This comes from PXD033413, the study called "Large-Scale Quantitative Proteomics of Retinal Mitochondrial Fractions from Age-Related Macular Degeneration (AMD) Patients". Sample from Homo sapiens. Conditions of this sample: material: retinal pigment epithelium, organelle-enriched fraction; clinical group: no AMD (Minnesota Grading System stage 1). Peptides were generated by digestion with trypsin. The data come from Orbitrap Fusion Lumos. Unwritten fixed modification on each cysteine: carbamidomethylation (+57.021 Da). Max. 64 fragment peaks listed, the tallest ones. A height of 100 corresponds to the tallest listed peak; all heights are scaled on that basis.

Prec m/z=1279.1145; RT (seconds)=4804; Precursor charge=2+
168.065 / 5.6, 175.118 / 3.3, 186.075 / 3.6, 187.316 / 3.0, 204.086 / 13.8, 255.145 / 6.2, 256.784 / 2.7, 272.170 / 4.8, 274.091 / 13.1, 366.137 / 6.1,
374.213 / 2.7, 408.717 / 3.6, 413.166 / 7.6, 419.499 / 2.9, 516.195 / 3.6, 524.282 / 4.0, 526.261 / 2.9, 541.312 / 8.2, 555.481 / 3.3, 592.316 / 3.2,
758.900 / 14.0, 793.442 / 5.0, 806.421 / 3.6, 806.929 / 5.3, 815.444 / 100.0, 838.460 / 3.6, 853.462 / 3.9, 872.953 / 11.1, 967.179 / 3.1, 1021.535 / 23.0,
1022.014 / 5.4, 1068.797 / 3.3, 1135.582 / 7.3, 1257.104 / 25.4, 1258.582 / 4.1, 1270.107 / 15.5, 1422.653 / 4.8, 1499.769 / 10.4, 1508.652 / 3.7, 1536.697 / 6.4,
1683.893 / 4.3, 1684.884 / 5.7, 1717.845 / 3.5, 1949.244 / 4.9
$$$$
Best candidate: [-17.0265]-QLMCPAEDLPQRNPAGPSAPATPR (0.90)
Mods: cyclisation to pyroglutamate on the N-terminus
Monoisotopic mass: 2556.2213 Da
Precursor error: -2.7 ppm
Intensity explained: 63%
Protein match: Sodium- and chloride-dependent GABA transporter 2 (SLC6A13, Q9NSD5)
Residues: 566-589
Neutral mass: 2556.214 Da
Order not fixed by the main ion series: Q1-C4, P5-E7, P10-R12, P14-A15, G16-A19, P20-T22
Fragment ions: 175.118 -> y1, 255.145 -> y2-NH3, 272.170 -> y2, 413.166 -> int PAED, 516.195 -> b4, 524.282 -> y5-NH3, 541.312 -> y5, 758.900 -> y15²⁺, 806.929 -> y16-NH3²⁺, 815.444 -> y16²⁺, 853.462 -> y9, 872.953 -> y17²⁺, 1021.535 -> y11, 1135.582 -> y12, 1270.107 -> prec-H2O²⁺, 1422.653 -> b12, 1499.769 -> y15-NH3, 1536.697 -> b13